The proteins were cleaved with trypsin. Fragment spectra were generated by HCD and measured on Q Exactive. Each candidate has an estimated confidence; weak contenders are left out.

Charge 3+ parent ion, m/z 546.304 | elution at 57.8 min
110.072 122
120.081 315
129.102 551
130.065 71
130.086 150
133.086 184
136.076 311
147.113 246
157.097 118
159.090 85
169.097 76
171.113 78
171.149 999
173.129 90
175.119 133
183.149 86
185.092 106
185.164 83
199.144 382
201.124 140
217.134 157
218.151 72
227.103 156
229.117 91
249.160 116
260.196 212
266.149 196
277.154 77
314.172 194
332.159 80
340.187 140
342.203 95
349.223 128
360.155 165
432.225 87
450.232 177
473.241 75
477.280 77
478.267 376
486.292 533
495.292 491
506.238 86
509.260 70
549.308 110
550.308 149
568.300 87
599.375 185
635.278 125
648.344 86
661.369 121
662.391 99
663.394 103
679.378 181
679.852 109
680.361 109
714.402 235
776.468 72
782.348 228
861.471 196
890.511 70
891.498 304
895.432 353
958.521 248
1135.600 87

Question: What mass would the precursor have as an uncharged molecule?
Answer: Applying (m/z − 1.00728) × 3 yields 1635.890 Da.

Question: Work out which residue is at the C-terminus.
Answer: Lysine (K)

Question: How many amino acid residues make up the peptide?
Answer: Its length is 15 residues.

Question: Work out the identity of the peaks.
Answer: 129.102 is y1-H2O | 486.292 is y4 | 495.292 is b5 | 478.267 is b5-NH3 | 120.081 is immonium F | 958.521 is y8 | 147.113 is y1 | 714.402 is y6 | 260.196 is y2 | 266.149 is int. PPA | 861.471 is y7 | 599.375 is y5 | 679.378 is b7 | 450.232 is int. PPAPS | 360.155 is int. PFD | 130.086 is y1-NH3 | 340.187 is int. LPE | 661.369 is b7-H2O | 332.159 is int. SPF | 477.280 is b5-H2O | 473.241 is int. PFDL

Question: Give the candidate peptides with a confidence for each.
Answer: KTPPAPSPFDLPELK
Confidence: 0.99
Competing matches: none in contention
Further peaks fit a co-eluting peptide: VVLFEMEAR, 2+, precursor 547.29. Ions: 175.119 is y1 | 199.144 is b2 | 506.238 is y4 | 635.278 is y5 | 782.348 is y6 | 895.432 is y7